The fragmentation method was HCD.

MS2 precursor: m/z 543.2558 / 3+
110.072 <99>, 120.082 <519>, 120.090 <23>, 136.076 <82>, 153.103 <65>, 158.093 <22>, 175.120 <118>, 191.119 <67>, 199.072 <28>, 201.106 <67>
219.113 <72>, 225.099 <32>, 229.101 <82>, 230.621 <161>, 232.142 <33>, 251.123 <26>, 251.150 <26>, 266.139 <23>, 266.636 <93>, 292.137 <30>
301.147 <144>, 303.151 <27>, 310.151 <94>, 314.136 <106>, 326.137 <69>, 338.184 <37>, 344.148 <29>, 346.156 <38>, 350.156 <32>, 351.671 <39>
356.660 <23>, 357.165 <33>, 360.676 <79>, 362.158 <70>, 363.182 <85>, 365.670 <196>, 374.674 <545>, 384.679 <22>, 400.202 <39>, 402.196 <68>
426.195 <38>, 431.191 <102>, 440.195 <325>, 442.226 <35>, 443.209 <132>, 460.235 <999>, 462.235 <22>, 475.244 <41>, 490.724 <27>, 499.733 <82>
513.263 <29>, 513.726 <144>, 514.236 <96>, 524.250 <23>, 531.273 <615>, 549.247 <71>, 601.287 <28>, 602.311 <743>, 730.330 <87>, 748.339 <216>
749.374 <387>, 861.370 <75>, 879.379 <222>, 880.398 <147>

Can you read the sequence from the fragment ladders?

The neutral mass calculated from the precursor m/z 543.2558 and charge 3+ is 1626.746 Da.

The y series goes from the C-terminus, and its starting value is water plus a proton (19.018):
y1 175.120: +156.102 = R
y2 232.142: +57.022 = G
y3 363.182: +131.040 = M
y4 460.235: +97.053 = P
y5 531.273: +71.038 = A
y6 602.311: +71.038 = A
y7 749.374: +147.063 = F
Subtracting the last y ion from MH+: 878.38 = an unread stretch

b-ion series, N-terminus onward, starting at 1.007 (a proton):
b2 225.099: +224.092 = a gap, perhaps H + S
b3 362.158: +137.059 = H
b4 475.244: +113.086 = L/I
b? 748.339: +273.095 = a gap, perhaps C(+57.02) + L/I, or S + W
b? 879.379: +131.040 = M

Putting the steps together: <gap 224.092>HL<gap 273.095>MFAAPMGR. This is not a full sequence. L is written for L/I.

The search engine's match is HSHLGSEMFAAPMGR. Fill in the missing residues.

224.092: HS, 224.091 by calculation
273.095: GSE, 273.096 by calculation
Total: 1626.740 Da calculated, 1626.746 Da from the precursor.

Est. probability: 0.99
Interpreted peaks: 110.072 is H immonium, 120.082 is F immonium, 158.093 is y1-NH3, 175.120 is y1, 191.119 is internal-FA-CO, 201.106 is internal-PM-CO, 219.113 is internal-FA, 225.099 is b2, 229.101 is internal-PM, 230.621 is y4++, 232.142 is y2, 251.150 is internal-HL, 266.139 is y5++, 266.636 is b5++, 301.147 is b6-H2O++, 310.151 is b6++, 338.184 is internal-SHL, 344.148 is b3-H2O, 346.156 is y3-NH3, 350.156 is internal-MFA, 362.158 is b3, 363.182 is y3, 365.670 is b7-H2O++, 374.674 is b7++, 431.191 is b8-H2O++, 440.195 is b8++, 442.226 is y4-H2O, 443.209 is y4-NH3, 460.235 is y4, 475.244 is b4, 513.726 is b9++, 531.273 is y5, 549.247 is b10++, 601.287 is b6-H2O, 602.311 is y6, 730.330 is b7-H2O, 748.339 is b7, 749.374 is y7, 861.370 is b8-H2O, 879.379 is b8